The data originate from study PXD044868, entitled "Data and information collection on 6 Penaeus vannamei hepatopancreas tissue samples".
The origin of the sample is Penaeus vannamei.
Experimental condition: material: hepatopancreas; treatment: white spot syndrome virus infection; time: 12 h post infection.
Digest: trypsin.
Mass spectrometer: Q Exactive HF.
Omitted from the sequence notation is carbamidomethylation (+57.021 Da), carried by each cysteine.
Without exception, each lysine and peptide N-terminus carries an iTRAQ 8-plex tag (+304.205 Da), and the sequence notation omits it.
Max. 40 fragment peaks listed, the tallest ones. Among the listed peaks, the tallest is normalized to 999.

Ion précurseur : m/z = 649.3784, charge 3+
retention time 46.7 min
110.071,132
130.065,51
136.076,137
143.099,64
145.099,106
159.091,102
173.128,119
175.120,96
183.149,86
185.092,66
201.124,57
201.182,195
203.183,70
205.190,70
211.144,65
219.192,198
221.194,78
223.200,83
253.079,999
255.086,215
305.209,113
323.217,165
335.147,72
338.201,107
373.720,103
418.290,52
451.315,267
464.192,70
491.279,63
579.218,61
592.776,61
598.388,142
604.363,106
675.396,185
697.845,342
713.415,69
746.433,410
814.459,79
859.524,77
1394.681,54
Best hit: GELAAITTATDFK
Reliability: 90%
Mods: only the fixed ones
Calculated monoisotopic mass: 1945.0982 Da
Share of listed intensity explained: 25%
Bonds covered: 9 of 12
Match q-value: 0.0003
Order not shown by the fragments: G1-E2, T7-A9
Peaks accounted for: y1 at 451.32; b2 at 491.28; y2 at 598.39; b3 at 604.36; b4 at 675.40; y3 at 713.42; b5 at 746.43; y4 at 814.46; b6 at 859.52